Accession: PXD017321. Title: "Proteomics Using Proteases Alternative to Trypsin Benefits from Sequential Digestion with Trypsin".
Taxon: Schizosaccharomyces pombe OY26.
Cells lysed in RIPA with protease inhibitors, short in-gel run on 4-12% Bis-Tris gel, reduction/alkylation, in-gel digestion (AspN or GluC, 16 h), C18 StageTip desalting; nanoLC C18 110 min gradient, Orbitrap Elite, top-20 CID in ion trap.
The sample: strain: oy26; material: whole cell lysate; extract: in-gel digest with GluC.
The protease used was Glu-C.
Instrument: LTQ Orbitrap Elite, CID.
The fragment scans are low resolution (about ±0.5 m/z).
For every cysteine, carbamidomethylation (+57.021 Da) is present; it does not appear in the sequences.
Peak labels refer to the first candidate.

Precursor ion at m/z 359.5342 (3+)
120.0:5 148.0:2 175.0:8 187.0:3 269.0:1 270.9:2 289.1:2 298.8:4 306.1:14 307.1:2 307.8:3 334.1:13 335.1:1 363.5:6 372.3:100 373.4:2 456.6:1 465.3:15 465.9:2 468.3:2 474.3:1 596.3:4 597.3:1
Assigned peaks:
148.0: y1 +E
372.3: y6++
334.1: b2 +FW
306.1: a2
465.3: y7++ or b7++
Possible peptides:
1. FWPRLTKE (0.90)
Elemental formula: C52H77N13O12
Calculated monoisotopic mass: 1075.5815 Da
Error: -0.6 ppm
Backbone bonds with an ion: 2 of 7
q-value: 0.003
Protein match: Protein wos2 (wos2, Q11118)
Position in protein: 96-103
Organism: Schizosaccharomyces pombe